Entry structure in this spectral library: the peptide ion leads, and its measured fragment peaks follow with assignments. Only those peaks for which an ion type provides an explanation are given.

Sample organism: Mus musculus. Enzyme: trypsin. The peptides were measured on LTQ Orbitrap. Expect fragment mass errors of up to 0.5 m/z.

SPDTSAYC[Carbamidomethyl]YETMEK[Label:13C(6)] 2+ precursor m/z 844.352
300.15	24 = b3
470.22	16 = b5-18
514.28	19 = y4
801.31	74 = y13^2
806.24	22 = y6
835.38	68 = parent-18^2
966.25	51 = y7
1129.34	100 = y8
1130.25	51 = y8 M+1
1200.29	90 = y9
1287.32	17 = y10
1388.29	26 = y11 or b12-18
Match probability: 0.99

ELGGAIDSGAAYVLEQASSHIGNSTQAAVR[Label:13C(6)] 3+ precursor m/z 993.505
339.22	2 = b4-18
410.06	9 = b5-18
411.07	1 = b5-18 M+1
667.26	2 = y13^2
852.63	2 = y8
909.46	2 = y9
910.45	1 = y9 M+1
1019.13	7 = y19^2
1054.49	13 = y20^2
1090.10	4 = y21^2
1118.35	17 = y22^2
1161.84	15 = y23^2
1210.75	9 = y24-18^2
1219.77	100 = y24^2
1276.16	37 = y25^2
1340.39	5 = y27^2
1368.76	18 = y28^2
1399.76	3 = b29^2
Match probability: 0.99

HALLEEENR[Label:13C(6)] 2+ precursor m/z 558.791
209.17	36 = b2
278.31	4 = y2-17
295.29	22 = y2
304.20	28 = b3-18
322.24	12 = b3
424.16	9 = y3
435.31	12 = b4
436.25	2 = b4 M+1
535.27	5 = y4-18
549.93	100 = parent-18^2
664.33	6 = y5-18
682.33	28 = y5
683.43	3 = y5 M+1
693.41	7 = b6
795.46	59 = y6
796.40	8 = y6 M+1
804.45	2 = b7-18
822.41	13 = b7
823.55	2 = b7 M+1
891.48	2 = y7-17
908.49	95 = y7
909.52	12 = y7 M+1
979.40	30 = y8
980.56	4 = y8 M+1
Match probability: 0.99